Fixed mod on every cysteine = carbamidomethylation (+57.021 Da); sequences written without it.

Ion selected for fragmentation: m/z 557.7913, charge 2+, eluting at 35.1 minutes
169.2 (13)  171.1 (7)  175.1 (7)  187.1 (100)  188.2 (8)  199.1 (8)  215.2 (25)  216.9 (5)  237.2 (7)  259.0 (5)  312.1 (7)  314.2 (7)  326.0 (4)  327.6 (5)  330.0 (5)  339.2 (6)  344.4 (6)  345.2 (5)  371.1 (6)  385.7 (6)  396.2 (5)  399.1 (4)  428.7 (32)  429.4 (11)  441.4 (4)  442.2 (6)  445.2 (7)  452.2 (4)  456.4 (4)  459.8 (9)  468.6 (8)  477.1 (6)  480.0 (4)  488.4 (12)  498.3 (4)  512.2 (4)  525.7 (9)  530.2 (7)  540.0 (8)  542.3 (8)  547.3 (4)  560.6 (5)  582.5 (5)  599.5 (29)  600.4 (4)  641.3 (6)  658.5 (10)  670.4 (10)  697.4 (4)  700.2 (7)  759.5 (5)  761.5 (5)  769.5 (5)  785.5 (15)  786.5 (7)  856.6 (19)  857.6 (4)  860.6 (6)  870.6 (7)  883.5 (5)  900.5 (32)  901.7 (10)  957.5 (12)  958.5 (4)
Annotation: 187.1 a2; 215.2 b2; 312.1 b3-H2O; 445.2 b4; 542.3 y5; 582.5 y6-NH3; 599.5 y6; 600.4 y6 13C; 670.4 y7; 785.5 y8; 786.5 y8 13C; 900.5 y9
Proposed peptide: TLDDAGPLQGK
ID confidence: firm, 99%
Other candidates: none in contention
Modifications: none; Chemical formula: C47H79N13O18; Matched intensity: 40%; Bonds covered: 5 of 10; Protein: Phosphoglycerate kinase (pgk, A9W5A7); Position in protein: 6-16; Protein's organism: Methylorubrum extorquens; Order not fixed by the main ion series: T1-L2, P7-K11

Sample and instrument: The sample was taken from Methylorubrum extorquens PA1. Recorded for this sample: strain: PA1; material: bacterial cells. The protease here was trypsin. Fragmentation by HCD; spectra measured on Orbitrap Fusion. The fragment scans are low resolution (about ±0.5 m/z).